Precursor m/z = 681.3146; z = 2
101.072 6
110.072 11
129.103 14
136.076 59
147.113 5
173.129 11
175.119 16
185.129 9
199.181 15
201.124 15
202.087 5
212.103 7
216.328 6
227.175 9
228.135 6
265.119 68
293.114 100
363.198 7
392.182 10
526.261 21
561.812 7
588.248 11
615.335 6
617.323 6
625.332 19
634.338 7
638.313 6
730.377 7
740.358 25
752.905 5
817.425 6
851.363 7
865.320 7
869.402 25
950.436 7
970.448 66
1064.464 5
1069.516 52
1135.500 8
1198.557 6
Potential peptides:
  YEVTEDVYTSR - confident, 99%
Mods: none | Elemental formula: C59H88N14O23 | Calculated mass: 1360.6147 Da | Precursor mass error: -0.0 ppm | Residues whose order the peaks leave open: T9-S10
What each peak is: 136.08 [immonium Y], 173.13 [int. VT-CO], 175.12 [y1], 201.12 [int. VT], 265.12 [a2], 293.11 [b2], 363.20 [y3], 392.18 [b3], 526.26 [y4], 625.33 [y5], 740.36 [y6], 869.40 [y7], 970.45 [y8], 1069.52 [y9], 1198.56 [y10]

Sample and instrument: Species: Mus musculus. Sample conditions: genotype: wild type; health: healthy. The proteins had been digested by trypsin. Peptides were fragmented with HCD and the spectra were recorded on Q Exactive HF-X.